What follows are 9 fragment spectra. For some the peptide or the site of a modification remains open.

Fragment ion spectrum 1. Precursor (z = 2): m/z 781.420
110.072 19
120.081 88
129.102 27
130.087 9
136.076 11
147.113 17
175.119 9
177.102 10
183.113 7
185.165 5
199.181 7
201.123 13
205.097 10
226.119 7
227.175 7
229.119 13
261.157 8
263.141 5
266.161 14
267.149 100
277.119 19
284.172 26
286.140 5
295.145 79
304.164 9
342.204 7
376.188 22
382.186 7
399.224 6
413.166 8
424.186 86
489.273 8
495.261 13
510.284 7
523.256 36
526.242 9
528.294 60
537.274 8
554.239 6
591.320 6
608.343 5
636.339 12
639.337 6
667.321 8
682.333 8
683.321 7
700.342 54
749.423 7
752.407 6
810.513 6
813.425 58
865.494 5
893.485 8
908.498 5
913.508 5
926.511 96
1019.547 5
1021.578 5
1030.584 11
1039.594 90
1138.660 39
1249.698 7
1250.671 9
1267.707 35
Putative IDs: {"FFEVILID[+57.0215]PFHK": "90%"}
Identified fragments: a2 = 267.149, y7 = 926.511, y8 = 1039.594, Imm-F = 120.081, b3 = 424.186, b2 = 295.145, y4 = 528.294, y6 = 813.425, y5 = 700.342, y9 = 1138.660, b4 = 523.256, y10 = 1267.707, y1-H2O = 129.102, y2 = 284.172, internal FEV = 376.188, internal FE = 277.119, Imm-H = 110.072, y1 = 147.113, y2-H2O = 266.161, internal EV-CO = 201.123, a4 = 495.261, internal EV = 229.119, b5 = 636.339, y1-NH3 = 130.087, y10-NH3 = 1250.671, y5-H2O = 682.333, internal FEVI = 489.273, internal PFH = 382.186, internal EVI = 342.204, b6 = 749.423, y5-NH3 = 683.321, internal IL-CO = 199.181, internal IL = 227.175, y10-H2O = 1249.698, y4-H2O = 510.284, internal D[+57.0215]PFH = 554.239, internal LID[+57.0215] = 399.224, y7-H2O = 908.498, y8-H2O = 1021.578, a5 = 608.343, internal ID[+57.0215] = 286.140

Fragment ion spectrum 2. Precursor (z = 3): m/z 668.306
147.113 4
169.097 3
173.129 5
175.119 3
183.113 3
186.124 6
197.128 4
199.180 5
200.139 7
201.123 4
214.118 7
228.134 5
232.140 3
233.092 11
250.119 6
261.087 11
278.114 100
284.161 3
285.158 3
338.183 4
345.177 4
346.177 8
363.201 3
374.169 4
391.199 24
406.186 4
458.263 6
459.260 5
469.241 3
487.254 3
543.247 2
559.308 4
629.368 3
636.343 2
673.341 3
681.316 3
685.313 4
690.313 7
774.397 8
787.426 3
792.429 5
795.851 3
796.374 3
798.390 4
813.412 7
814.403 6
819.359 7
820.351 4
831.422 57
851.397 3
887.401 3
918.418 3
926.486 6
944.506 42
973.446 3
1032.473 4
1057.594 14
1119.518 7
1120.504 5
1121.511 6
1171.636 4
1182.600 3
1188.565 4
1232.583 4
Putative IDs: {"VNAQDNELSNVEFHC[+71.0371]GR": "40%", "something unlisted": "60%"}
Identified fragments: b2 = 214.118, y5 = 690.313, y6 = 819.359, a2 = 186.124, y8 = 1032.473, y3 = 406.186, y10 = 1232.583, y11 2+ = 681.316, y13 2+ = 795.851, y1 = 175.119, b3 = 285.158, y7 = 918.418, y2 = 232.140, y4 = 543.247

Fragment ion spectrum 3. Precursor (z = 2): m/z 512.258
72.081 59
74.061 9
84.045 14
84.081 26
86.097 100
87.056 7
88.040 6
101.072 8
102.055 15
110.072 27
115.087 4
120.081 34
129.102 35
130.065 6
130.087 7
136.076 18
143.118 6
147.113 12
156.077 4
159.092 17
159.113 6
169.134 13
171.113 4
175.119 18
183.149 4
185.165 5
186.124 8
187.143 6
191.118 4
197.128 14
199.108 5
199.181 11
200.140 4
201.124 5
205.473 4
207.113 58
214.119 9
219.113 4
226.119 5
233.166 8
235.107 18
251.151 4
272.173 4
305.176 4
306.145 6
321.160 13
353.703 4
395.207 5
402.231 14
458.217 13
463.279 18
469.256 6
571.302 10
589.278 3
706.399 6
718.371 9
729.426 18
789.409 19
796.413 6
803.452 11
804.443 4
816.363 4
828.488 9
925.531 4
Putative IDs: {"SFAFLHC[+71.0371]K": "90%"}
Identified fragments: Imm-L/I = 86.097, a2 = 207.113, y1-H2O = 129.102, Imm-F = 120.081, Imm-H = 110.072, Imm-K-NH3 = 84.081, y6 = 789.409, b2 = 235.107, y3 = 458.217, y2 = 321.160, y1 = 147.113, y4 = 571.302, y5 = 718.371, y1-NH3 = 130.087, b3 = 306.145, internal AFLH = 469.256, y6 2+ = 395.207, internal FA-CO = 191.118, internal FA = 219.113, internal LH = 251.151

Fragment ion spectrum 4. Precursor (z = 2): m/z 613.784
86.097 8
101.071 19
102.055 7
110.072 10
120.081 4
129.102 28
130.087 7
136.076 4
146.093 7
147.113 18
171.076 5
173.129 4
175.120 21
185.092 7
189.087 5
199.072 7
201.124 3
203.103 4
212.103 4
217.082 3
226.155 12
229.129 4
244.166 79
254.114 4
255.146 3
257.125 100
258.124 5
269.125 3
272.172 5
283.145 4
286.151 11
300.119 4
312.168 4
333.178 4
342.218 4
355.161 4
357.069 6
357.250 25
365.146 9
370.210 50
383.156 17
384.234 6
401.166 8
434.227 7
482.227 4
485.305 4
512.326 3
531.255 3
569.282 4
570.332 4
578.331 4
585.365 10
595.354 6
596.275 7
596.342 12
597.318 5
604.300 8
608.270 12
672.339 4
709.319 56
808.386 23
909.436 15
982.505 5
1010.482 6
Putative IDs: {"ESTTVTC[+71.0371]TGEK": "75%", "something unlisted": "25%"}
Identified fragments: y6 = 709.319, y1-H2O = 129.102, y7 = 808.386, y1 = 147.113, y8 = 909.436, y5 = 608.270, b4-H2O = 401.166, b2-H2O = 199.072, a1 = 102.055, y1-NH3 = 130.087, y4 = 434.227, y9 = 1010.482, a2 = 189.087, b3-H2O = 300.119, y3 = 333.178, y6 2+ = 355.161, b2 = 217.082

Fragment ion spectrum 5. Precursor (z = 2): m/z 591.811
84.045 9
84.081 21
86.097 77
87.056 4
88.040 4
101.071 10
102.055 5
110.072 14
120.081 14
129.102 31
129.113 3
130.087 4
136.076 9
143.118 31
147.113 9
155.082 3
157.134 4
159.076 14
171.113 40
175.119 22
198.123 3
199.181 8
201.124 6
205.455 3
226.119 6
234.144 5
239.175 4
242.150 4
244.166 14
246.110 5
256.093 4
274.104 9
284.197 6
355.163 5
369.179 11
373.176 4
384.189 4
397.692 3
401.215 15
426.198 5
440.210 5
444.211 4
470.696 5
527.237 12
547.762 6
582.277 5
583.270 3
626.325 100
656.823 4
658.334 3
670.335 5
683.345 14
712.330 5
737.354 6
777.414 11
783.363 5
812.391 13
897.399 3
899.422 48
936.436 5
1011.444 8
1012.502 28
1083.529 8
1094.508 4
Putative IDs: {"VALSE[+57.0215]PQPER": "75%", "something unlisted": "25%"}
Identified fragments: y5 = 626.325, Imm-L/I = 86.097, y7 = 899.422, b2 = 171.113, a2 = 143.118, y8 = 1012.502, y1 = 175.119, y3 = 401.215, y6 = 812.391, Imm-Q = 101.071, internal SE[+57.0215] = 274.104, Imm-E-H2O = 84.045, internal LS = 201.124, internal PQ = 226.119, b3 = 284.197, Imm-E = 102.055, internal QPE = 355.163, internal SE[+57.0215]-CO = 246.110, internal SE[+57.0215]-H2O = 256.093, y3-NH3 = 384.189, Imm-R = 129.113, internal PQ-CO = 198.123, y6-H2O 2+ = 397.692

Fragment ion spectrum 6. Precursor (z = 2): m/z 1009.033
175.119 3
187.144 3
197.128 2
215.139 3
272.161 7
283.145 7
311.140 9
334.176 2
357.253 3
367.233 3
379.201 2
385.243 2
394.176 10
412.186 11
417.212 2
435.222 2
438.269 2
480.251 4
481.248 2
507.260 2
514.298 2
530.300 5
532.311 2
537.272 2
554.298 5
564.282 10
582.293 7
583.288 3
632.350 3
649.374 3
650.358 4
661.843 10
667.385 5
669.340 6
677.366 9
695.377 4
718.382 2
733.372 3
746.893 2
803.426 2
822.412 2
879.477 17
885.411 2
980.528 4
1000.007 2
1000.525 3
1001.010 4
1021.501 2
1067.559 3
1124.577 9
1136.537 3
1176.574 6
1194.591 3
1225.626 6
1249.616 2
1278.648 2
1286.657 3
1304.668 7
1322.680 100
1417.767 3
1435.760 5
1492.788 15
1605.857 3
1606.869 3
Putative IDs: {"YFTLGLPTGSTPLGC[+71.0371]YKK": "75%", "something unlisted": "25%"}
Identified fragments: y12 = 1322.680, y7 = 879.477, y14 = 1492.788, b3 = 412.186, y12 2+ = 661.843, b5-H2O = 564.282, b3-H2O = 394.176, b2 = 311.140, b6-H2O = 677.366, y10 = 1124.577, a2 = 283.145, b5 = 582.293, y12-H2O = 1304.668, internal TLG = 272.161, y11 = 1225.626, y5 = 669.340, y13 = 1435.760, a5 = 554.298, a6 = 667.385, b6 = 695.377, y8 = 980.528, internal PLGC[+71.0371]YK = 733.372, internal TL = 215.139, y9 = 1067.559, internal TL-CO = 187.144, precursor-NH3 2+ = 1000.525, y13-H2O = 1417.767, y15 isotope = 1606.869, y15 = 1605.857, internal TLGL = 385.243, y3 = 438.269, y13 2+ = 718.382, y14 2+ = 746.893, internal TL-H2O = 197.128, b4-H2O = 507.260

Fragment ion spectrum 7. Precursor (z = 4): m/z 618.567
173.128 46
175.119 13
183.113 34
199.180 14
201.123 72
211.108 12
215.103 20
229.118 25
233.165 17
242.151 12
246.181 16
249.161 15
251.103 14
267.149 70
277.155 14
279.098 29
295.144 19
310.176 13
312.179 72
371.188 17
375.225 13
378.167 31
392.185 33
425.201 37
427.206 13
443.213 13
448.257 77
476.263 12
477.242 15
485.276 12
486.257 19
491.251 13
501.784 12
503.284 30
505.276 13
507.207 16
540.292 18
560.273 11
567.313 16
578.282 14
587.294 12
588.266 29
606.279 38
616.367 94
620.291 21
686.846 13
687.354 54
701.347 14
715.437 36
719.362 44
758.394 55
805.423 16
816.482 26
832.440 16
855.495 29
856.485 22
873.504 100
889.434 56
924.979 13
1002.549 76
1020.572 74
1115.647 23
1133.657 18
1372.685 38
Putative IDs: {"FFTVEPQHIPC[+71.0371]VLMAFLDHR": "35%", "something unlisted": "65%"}
Identified fragments: y2 = 312.179, a2 = 267.149, y7 = 889.434, y6 = 758.394, y5 = 687.354, y11 = 1372.685, b2 = 295.144, y4 = 540.292, y6-NH3 2+ = 371.188, y3 = 427.206, y11 2+ = 686.846, y1 = 175.119, internal PQHI = 476.263

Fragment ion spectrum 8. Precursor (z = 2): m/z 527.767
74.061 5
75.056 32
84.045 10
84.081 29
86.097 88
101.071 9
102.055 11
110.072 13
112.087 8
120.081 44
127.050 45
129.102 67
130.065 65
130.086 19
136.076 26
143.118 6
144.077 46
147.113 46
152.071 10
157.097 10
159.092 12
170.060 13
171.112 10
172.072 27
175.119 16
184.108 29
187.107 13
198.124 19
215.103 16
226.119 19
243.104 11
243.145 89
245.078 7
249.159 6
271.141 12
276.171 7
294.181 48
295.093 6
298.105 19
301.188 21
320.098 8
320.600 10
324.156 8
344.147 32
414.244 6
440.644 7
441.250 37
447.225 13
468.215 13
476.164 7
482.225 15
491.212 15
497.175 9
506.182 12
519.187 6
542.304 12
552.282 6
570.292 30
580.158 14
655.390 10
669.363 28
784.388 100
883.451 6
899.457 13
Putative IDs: {"[+57.0215]-NVDVEFFK": "90%"}
Identified fragments: y6 = 784.388, a2 = 243.145, y1-H2O = 129.102, y2 = 294.181, a1 = 144.077, y1 = 147.113, Imm-F = 120.081, y3 = 441.250, internal DVE = 344.147, y4 = 570.292, Imm-K-NH3 = 84.081, y5 = 669.363, b1 = 172.072, y1-NH3 = 130.086, internal DVEF = 491.212, b2 = 271.141, Imm-E = 102.055, Imm-E-H2O = 84.045, y2-H2O = 276.171, y7 = 883.451, y4-H2O = 552.282

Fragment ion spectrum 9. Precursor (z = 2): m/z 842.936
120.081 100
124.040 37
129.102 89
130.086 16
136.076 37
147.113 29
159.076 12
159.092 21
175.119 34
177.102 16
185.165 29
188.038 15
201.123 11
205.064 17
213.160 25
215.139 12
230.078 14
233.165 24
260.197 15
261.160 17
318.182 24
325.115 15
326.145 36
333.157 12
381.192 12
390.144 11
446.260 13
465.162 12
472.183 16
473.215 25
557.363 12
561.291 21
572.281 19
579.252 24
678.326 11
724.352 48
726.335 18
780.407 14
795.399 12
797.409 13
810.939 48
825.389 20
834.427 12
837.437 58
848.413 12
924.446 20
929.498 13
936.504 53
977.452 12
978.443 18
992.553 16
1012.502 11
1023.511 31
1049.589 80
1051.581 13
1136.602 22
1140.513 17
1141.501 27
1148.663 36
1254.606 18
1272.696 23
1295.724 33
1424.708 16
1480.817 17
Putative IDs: {"GM[+15.9949]GGAFVLVLYDE[+57.0215]IK": "35%", "GM[+15.9949]GGAFVLVLYDE[+57.0215]LK": "35%", "something unlisted": "30%"}
Identified fragments, assuming the first: Imm-F = 120.081, y1-H2O = 129.102, y8 = 1049.589, y6 = 837.437, y7 = 936.504, y5 = 724.352, precursor-CH4SO 2+ = 810.939, Imm-Y = 136.076, b5-CH4SO = 326.145, y9 = 1148.663, y10 = 1295.724, y1 = 147.113, b6-CH4SO = 473.215, internal AFV = 318.182, y4 = 561.291, b7-CH4SO = 572.281, y13 = 1480.817, b2 = 205.064, y1-NH3 = 130.086, y2 = 260.197, y3 = 446.260, internal YDE[+57.0215] = 465.162, precursor-NH3 2+ = 834.427, internal GGAF = 333.157, b5 = 390.144

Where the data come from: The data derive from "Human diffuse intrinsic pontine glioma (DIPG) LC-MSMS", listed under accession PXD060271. Sample from Homo sapiens. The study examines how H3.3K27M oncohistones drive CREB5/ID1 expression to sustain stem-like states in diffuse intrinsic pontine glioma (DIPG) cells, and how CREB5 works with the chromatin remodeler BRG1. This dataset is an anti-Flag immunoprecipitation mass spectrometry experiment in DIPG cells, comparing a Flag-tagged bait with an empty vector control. Sample conditions: material: cells; extract: anti-Flag immunoprecipitation. Digestion was done with trypsin. Acquired on Q Exactive HF with HCD.